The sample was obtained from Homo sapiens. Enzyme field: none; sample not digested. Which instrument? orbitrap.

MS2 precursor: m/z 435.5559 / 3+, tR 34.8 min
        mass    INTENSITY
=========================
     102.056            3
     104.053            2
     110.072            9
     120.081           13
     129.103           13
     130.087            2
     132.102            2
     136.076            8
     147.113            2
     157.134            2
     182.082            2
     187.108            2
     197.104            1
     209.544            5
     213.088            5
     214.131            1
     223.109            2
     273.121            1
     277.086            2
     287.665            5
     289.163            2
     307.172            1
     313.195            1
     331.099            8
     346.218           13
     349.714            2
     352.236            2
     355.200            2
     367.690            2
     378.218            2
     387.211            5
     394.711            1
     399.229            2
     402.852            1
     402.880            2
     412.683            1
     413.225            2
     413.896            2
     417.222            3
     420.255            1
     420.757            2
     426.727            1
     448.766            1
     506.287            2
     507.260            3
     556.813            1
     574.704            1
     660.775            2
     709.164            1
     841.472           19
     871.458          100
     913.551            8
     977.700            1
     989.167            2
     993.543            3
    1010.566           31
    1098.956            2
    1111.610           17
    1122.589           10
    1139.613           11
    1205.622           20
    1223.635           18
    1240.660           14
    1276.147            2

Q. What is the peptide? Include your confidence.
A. RRYHILGNEM(+15.99) (confident)

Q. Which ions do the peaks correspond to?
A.
1010.566 → b8
1111.610 → a9
1139.613 → b9
1122.589 → b9-NH3
110.072 → H immonium
136.076 → Y immonium
102.056 → E immonium
993.543 → b8-NH3
277.086 → y2-H2O
104.053 → M immonium
355.200 → b5-NH3++
448.766 → b7++
307.172 → b4++
420.255 → b6++